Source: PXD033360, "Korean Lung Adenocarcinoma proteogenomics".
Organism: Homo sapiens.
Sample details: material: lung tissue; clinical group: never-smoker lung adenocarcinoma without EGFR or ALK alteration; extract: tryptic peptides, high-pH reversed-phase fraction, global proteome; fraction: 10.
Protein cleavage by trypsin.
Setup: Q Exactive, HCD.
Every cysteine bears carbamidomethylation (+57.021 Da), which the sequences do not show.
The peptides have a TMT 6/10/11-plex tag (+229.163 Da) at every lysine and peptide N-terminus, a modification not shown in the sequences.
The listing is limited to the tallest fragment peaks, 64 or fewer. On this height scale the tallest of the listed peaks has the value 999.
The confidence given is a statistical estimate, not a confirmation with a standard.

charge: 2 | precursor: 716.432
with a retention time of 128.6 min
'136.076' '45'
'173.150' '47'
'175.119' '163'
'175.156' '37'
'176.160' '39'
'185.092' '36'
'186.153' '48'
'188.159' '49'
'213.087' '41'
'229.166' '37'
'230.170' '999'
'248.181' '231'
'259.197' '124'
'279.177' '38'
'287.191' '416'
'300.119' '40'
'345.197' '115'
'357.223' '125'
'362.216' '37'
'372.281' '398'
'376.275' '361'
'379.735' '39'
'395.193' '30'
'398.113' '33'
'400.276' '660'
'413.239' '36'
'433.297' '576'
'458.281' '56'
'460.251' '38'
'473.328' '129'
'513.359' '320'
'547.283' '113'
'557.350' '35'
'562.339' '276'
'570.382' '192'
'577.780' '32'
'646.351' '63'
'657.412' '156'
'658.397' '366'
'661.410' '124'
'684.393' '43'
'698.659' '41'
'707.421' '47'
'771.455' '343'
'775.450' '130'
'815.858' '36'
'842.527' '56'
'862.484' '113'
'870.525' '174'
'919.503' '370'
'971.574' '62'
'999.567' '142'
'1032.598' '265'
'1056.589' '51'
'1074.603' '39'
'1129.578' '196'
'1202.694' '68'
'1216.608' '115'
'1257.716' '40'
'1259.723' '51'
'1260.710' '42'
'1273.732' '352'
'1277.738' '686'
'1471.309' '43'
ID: GILGSNVEGK, probability 99%
Chemical formula: C57[13C]8H112N14[15N]2O19
Calculated mass: 1430.8499 Da
Intensity explained: 60%
Bond coverage: 9 of 9
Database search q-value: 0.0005
Organism: Homo sapiens
Neutral mass: 1430.849 Da
Order not shown by the fragments: none
Assigned peaks: intact tag at 230.17, a1 at 259.20, b1 at 287.19, a2 at 372.28, y1 at 376.28, b2 at 400.28, y2 at 433.30, y7++ at 460.25, b3 at 513.36, y3 at 562.34, b4 at 570.38, b5 at 657.41, y4 at 661.41, p-H2O++ at 707.42, b6 at 771.46, y5 at 775.45, a7 at 842.53, y6 at 862.48, b7 at 870.53, y7 at 919.50, a8 at 971.57, b8 at 999.57, b9 at 1056.59